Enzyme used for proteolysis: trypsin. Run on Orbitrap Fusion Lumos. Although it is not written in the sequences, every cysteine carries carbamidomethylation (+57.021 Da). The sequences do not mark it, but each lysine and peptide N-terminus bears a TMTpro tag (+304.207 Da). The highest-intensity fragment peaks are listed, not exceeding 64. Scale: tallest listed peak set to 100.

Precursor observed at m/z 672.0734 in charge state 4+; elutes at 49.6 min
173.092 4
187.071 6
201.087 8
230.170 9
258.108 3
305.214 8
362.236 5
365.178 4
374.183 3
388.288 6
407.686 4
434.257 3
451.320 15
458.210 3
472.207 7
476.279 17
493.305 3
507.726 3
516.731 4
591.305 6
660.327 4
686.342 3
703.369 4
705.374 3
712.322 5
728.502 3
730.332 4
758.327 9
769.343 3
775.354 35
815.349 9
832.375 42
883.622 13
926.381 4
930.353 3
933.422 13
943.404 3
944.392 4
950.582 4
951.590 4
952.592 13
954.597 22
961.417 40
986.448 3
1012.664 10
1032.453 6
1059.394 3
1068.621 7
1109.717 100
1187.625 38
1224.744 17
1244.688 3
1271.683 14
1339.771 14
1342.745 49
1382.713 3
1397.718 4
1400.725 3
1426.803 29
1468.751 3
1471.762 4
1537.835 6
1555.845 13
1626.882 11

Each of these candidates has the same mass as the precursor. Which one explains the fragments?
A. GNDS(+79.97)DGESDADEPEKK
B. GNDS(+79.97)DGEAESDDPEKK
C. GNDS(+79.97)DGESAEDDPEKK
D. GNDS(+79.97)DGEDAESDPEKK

GNDS(+79.97)DGEAESDDPEKK, listed as B. Ion types: b and y; matched: 11 for A, 15 for B, 13 for C and 12 for D.

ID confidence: 99%
Explained peaks: internal EA-CO (173.092); internal GE (187.071); internal EA (201.087); internal GEA (258.108); intact tag (305.214); b1 (362.236); y1 (451.320); b2 (476.279); b3 (591.305); b4-H3PO4 (660.327); y15³⁺ (775.354); b6-H3PO4 (832.375); y2 (883.622); b6 (930.353); b7-H3PO4 (961.417); y3 (1012.664); b8-H3PO4 (1032.453); b7 (1059.394); y4 (1109.717); y5 (1224.744); y6 (1339.771); y7 (1426.803); y8-H2O (1537.835); y8 (1555.845); y9 (1626.882)